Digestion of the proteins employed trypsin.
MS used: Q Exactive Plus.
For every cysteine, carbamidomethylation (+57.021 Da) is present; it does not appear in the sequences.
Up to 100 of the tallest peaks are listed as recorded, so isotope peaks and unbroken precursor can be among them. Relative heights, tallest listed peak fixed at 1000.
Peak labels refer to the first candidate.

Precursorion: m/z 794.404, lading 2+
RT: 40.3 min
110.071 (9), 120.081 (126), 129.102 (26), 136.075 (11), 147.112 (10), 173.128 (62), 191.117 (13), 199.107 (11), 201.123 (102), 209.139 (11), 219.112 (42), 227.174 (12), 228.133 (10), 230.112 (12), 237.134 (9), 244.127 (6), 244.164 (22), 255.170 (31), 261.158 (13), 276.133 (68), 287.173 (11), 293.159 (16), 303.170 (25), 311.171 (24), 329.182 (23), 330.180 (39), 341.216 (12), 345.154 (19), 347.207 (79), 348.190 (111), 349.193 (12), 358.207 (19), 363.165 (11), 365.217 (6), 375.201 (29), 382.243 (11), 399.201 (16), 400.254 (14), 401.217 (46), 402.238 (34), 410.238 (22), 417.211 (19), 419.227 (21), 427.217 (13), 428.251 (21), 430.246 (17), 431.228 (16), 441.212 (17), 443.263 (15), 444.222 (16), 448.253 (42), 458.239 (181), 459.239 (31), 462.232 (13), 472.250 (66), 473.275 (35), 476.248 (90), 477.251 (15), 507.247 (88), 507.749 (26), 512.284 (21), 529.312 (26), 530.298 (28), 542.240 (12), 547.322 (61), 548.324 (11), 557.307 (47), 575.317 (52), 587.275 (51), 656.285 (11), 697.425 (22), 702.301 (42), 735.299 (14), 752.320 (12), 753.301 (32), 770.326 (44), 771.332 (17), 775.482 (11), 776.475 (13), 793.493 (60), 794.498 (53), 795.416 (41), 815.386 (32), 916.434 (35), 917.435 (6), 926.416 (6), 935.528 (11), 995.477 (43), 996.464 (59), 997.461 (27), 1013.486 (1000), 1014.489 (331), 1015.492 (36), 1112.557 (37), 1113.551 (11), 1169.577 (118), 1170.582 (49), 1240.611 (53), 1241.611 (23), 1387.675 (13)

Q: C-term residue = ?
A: K = lysine.

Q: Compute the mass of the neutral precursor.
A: The value is 1586.793 Da, the product of (m/z − 1.00728) and 2.

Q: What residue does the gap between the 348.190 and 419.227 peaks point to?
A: The distance between the peaks is 71.037, which fits the residue mass of alanine (A), 71.037.

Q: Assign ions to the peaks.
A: 147.112 y(1) | 244.164 y(2) | 358.207 y(3) | 472.250 y(4) | 587.275 y(5) | 702.301 y(6) | 815.386 y(7) | 916.434 y(8) | 1013.486 y(9) | 507.247 y(9)(2+) | 1112.557 y(10) | 1169.577 y(11) | 1240.611 y(12) | 1387.675 y(13) | 201.123 b(2) | 348.190 b(3) | 419.227 b(4) | 476.248 b(5) | 575.317 b(6) | 129.102 y(1)-H2O | 995.477 y(9)-H2O | 996.464 y(9)-NH3 | 330.180 b(3)-H2O | 401.217 b(4)-H2O | 458.239 b(5)-H2O | 557.307 b(6)-H2O | 173.128 a(2) | 448.253 a(5) | 547.322 a(6) | 191.117 FA-CO internal | 199.107 PT internal | 219.112 FA internal | 228.133 AGV internal | 261.158 LF internal | 276.133 FAG internal | 375.201 FAGV internal | 427.217 PTLD internal | 542.240 PTLDD internal | 656.285 PTLDDN internal | 120.081 imm. F | 349.193 b(3)+i | 459.239 b(5)-H2O+i | 477.251 b(5)+i | 507.749 y(9)(2+)+i | 548.324 a(6)+i | 917.435 y(8)+i | 997.461 y(9)-NH3+i | 1014.489 y(9)+i | 1015.492 y(9)+2i | 1113.551 y(10)+i | 1170.582 y(11)+i | 1241.611 y(12)+i

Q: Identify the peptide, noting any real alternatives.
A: SLFAGVPTLDDNNPK
Reliability: almost certain, 99%

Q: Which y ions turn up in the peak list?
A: y1, y2, y3, y4, y5, y6, y7, y8, y9, y10, y11, y12 and y13.